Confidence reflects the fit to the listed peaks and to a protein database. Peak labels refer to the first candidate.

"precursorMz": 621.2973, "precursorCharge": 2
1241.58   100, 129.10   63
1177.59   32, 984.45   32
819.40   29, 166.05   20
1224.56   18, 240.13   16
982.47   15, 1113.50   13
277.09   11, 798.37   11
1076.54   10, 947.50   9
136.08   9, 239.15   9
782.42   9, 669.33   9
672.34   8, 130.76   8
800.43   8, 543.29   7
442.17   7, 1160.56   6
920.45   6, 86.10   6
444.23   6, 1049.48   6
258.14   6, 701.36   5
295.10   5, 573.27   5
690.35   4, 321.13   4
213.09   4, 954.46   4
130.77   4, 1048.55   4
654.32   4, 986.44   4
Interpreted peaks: 166.05 = y(1) +M[+15.9949] | 295.10 = y(2) +E | 442.17 = y(3) +F | 669.33 = y(5) +KV | 798.37 = y(6) +E | 984.45 = y(7) +W | 1113.50 = y(8) +E | 258.14 = b(2) +KE | 444.23 = b(3) +W | 573.27 = b(4) +E | 701.36 = b(5) +K | 800.43 = b(6) +V | 947.50 = b(7) +F | 1076.54 = b(8) +E | 277.09 = y(2)-H2O | 920.45 = y(7)-CH4SO | 240.13 = b(2)-H2O | 782.42 = b(6)-H2O | 1048.55 = a(8) | 1241.58 = p | 543.29 = int. WEKV
Proposed peptide: KEWEKVFEM[+15.9949] 0.99
Chemical formula: C57H84N12O17S
Calculated mass: 1240.5798 Da
Precursor error: +0.2 ppm
Explained intensity: 56%
Backbone bonds with an ion: 8 of 8
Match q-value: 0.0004
Residues whose order the peaks leave open: none

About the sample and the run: The sample was prepared from Homo sapiens. Sample details: material: xenograft tumor from NSG mouse; clinical group: acute myeloid leukemia; extract: MHC class I peptides. Digestion protocol: none (no protease). Instrument: Q Exactive HF.